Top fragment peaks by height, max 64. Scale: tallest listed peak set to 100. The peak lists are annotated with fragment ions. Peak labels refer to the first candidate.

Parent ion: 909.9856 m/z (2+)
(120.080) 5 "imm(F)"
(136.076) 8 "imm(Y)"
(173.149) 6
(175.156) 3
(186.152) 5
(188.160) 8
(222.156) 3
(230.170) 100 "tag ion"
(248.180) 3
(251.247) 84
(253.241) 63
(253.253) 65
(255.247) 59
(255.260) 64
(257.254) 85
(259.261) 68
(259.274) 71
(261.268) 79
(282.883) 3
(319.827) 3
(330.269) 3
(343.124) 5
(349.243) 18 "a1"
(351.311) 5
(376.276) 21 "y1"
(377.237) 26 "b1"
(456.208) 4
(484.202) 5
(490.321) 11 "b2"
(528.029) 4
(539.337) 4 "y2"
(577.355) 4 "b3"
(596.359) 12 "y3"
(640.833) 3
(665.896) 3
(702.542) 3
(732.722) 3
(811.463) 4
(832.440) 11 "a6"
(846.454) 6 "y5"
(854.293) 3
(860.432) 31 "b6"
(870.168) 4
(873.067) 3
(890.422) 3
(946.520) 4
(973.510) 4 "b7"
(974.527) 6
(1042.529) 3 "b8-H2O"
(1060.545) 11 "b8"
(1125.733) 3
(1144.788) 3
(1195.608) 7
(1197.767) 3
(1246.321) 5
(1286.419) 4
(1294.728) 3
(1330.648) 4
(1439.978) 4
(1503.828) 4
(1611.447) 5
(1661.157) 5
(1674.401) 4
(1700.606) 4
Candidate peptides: {"(tmt)-FLSN(-nh3)GELSYGYK(tmt)": "fair, 70%"}
Observed mass: 1817.957 Da

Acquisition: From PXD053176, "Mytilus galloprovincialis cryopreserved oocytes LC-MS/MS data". This sample is of Mytilus galloprovincialis origin. Sample details: material: oocytes; multiplexed conditions: seawater control, DMSO 1.5 M, ethylene glycol 1.5 M, each cryoprotectant with flash freezing or monitored slow freezing; fraction: 5. The digest was prepared with trypsin. Acquisition was done on LTQ Orbitrap Elite.